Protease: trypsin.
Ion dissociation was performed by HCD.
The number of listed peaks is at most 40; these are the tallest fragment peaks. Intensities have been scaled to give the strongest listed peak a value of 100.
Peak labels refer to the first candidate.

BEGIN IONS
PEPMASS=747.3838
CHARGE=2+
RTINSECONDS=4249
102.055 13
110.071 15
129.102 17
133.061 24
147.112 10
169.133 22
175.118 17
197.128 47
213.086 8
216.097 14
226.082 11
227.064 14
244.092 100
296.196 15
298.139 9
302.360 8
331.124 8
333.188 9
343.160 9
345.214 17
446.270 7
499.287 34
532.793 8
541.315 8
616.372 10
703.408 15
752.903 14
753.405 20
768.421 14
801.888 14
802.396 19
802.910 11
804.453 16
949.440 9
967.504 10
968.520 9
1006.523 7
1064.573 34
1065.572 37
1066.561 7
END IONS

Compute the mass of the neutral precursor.
Using (m/z − 1.00728) × 2, the mass is 1492.753 Da.

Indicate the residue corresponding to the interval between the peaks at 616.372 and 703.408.
A difference of 87.036 is observed; it matches serine (S), residue mass 87.032.

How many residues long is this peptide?
14 residues long.

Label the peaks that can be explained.
175.118 = y1 +R, 333.188 = y3 +AS, 446.270 = y4 +I, 616.372 = y6 +GI, 703.408 = y7 +S, 804.453 = y8 +T, 967.504 = y9 +Y, 1064.573 = y10 +P, 532.793 = y10++, 298.139 = b3-H2O, 102.055 = immonium E, 968.520 = y9 M+1, 1065.572 = y10 M+1, 1066.561 = y10 M+2

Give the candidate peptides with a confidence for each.
  VSENPYTSGIIASR [secure, 99%]

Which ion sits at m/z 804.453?
The signal at m/z 804.453 corresponds to y8, namely the last 8 residues (TSGIIASR), charge 1+.

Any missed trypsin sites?
No missed sites.

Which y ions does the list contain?
y1, y3, y4, y6, y7, y8, y9 and y10.

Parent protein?
VPS10 domain-containing receptor SorCS1 (Sorcs1, Q9JLC4, Mus musculus), residues 531 to 544 (other genes whose proteins hold it: 1).